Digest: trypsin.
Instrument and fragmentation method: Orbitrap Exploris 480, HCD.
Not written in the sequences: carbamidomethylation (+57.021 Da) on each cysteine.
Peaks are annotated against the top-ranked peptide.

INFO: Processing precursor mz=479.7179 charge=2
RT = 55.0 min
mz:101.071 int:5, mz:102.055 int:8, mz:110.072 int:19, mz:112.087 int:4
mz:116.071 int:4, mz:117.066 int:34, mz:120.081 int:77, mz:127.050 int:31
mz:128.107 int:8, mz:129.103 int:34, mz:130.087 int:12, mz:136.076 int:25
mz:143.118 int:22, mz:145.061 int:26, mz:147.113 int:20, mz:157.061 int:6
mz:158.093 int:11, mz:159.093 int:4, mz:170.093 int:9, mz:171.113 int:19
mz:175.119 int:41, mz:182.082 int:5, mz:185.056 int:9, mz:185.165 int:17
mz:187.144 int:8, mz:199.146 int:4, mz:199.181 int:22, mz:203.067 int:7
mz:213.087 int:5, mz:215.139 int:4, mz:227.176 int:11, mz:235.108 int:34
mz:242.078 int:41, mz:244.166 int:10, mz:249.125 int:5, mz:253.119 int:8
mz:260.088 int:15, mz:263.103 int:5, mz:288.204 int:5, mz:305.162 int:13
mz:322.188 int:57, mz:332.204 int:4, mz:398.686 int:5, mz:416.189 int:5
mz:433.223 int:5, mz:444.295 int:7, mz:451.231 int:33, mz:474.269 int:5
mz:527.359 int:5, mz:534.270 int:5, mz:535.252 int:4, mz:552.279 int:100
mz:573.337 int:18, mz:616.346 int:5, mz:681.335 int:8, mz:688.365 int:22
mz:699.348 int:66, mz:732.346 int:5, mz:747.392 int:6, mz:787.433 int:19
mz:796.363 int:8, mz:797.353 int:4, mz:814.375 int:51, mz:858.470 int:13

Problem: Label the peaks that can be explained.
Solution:
  552.279 y4+
  120.081 imm(F)
  699.348 y5+
  322.188 y2+
  814.375 y6+
  242.078 b3-H2O+
  175.119 y1+
  117.066 a2+
  235.108 int DF-CO
  451.231 y3+
  127.050 b2-H2O+
  145.061 b2+
  260.088 b3+
  305.162 y2-NH3+
  158.093 y1-NH3+
  185.056 int SD-H2O
  681.335 y5-H2O+
  102.055 imm(E)
  796.363 y6-H2O+
  203.067 int SD
  263.103 int DF
  249.125 int FT
  534.270 y4-H2O+
  398.686 y6-H2O++
  433.223 y3-H2O+
  112.087 imm(R-NH3)
  535.252 y4-NH3+
  797.353 y6-NH3+

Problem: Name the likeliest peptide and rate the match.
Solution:
  GSDFTEFR (confidence 0.99)

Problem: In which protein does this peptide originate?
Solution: Coactosin-like protein (A0A8R2M3N9), residues 155 to 162; it is shared, with other genes numbering 1.

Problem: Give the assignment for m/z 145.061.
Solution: m/z 145.061 corresponds to b2+, i.e. the first 2 residues (GS), charge 1+.

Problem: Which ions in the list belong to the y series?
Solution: y1, y2, y3, y4, y5 and y6.

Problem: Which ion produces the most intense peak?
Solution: m/z 552.279: y4+, the last 4 residues (TEFR), charge 1+.